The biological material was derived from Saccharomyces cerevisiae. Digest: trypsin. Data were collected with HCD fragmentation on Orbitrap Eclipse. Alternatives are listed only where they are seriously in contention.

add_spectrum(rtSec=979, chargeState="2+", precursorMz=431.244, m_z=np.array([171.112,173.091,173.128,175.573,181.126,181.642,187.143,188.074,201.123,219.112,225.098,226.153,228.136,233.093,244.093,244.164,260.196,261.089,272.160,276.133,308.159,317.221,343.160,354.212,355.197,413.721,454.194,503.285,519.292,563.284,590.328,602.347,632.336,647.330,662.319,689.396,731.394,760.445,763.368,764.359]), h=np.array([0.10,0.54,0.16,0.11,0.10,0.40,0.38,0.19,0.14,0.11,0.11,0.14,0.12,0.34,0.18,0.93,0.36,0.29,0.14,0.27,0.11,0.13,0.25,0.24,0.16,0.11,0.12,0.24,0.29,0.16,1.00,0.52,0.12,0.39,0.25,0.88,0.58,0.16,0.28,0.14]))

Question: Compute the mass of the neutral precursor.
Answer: Result 860.473 Da; calc: (m/z − 1.00728) × 2.

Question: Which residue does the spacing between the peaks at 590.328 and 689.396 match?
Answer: The gap equals 99.068 and corresponds to valine (V), which has a residue mass of 99.068.

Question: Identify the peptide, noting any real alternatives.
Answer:
#1 TAVAFQPK	confident

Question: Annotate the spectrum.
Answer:
y5	590.328
y2	244.164
y6	689.396
b2	173.091
y4	519.292
y3-H2O	354.212
y3-NH3	355.197
b3	272.160
y2-H2O	226.153

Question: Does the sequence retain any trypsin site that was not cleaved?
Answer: None present.